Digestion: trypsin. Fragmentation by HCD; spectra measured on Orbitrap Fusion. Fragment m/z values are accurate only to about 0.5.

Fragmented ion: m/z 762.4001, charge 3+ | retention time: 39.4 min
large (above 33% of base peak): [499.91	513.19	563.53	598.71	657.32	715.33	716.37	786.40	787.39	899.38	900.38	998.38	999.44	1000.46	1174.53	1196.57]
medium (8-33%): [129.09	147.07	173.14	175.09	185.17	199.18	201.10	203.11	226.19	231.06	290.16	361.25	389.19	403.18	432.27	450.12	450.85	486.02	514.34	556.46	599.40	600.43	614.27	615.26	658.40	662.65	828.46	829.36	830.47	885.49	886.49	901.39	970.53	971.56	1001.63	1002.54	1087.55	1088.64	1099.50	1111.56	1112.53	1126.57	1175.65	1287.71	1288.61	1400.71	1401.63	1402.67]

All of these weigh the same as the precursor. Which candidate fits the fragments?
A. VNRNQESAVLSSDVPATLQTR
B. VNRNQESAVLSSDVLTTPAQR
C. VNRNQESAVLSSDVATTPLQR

C, peptide VNRNQESAVLSSDVATTPLQR.

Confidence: confident, 99%
Peaks accounted for:
* 175.09 = y1
* 450.12 = b8^2
* 499.91 = b9^2
* 513.19 = y4
* 514.34 = y4 iso1
* 556.46 = b10^2
* 614.27 = y5
* 715.33 = y6
* 716.37 = y6 iso1
* 786.40 = y7
* 787.39 = y7 iso1
* 828.46 = b7 or y16-18^2
* 885.49 = y8
* 886.49 = y8 iso1
* 899.38 = b8
* 900.38 = b8 iso1
* 998.38 = b9
* 1000.46 = y9
* 1001.63 = y9 iso1
* 1087.55 = y10
* 1088.64 = y10 iso1
* 1111.56 = b10
* 1112.53 = b10 iso1
* 1174.53 = y11
* 1175.65 = y11 iso1
* 1287.71 = y12
* 1400.71 = b13
* 1401.63 = b13 iso1